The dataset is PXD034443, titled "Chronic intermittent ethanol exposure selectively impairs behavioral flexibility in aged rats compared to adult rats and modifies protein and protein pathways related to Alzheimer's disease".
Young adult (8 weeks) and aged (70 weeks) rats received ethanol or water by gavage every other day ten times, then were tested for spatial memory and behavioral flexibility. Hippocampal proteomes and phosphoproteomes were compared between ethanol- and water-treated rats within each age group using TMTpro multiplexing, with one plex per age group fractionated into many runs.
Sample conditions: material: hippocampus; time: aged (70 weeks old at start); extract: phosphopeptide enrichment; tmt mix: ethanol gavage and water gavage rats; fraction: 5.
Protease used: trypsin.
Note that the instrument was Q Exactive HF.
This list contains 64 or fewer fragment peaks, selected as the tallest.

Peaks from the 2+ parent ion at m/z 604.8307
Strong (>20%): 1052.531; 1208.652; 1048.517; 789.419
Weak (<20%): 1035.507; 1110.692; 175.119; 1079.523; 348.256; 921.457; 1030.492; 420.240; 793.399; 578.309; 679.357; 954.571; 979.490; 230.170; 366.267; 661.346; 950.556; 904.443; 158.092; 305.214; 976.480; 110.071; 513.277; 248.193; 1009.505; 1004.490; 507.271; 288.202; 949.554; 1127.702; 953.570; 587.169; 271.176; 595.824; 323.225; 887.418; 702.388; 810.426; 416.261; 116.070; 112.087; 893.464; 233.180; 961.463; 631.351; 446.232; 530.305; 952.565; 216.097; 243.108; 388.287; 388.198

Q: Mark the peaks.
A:
175.119	y1 +R
288.202	y2 +I
416.261	y3 +Q
530.305	y4 +N
631.351	y5 +T
702.388	y6 +A
789.419	y7 +S
420.240	b1 +(tmtpro)-D
507.271	b2 +S
578.309	b3 +A
679.357	b4 +T
793.399	b5 +N
921.457	b6 +Q
158.092	y1-NH3
271.176	y2-NH3
513.277	y4-NH3
661.346	b4-H2O
893.464	a6
595.824	precursor-H2O^2+
1208.652	precursor
112.087	immonium R-NH3
305.214	cleaved tag

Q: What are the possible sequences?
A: (tmtpro)-DSATNQIR (confidence 99%)

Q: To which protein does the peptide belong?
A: Receptor-type tyrosine-protein phosphatase zeta (Ptprz1, Q62656), residues 448 to 455.

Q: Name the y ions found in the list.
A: y1, y2, y3, y4, y5, y6 and y7.

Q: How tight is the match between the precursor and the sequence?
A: The mass error is -1.1 ppm, as the calculated m/z is 604.8314.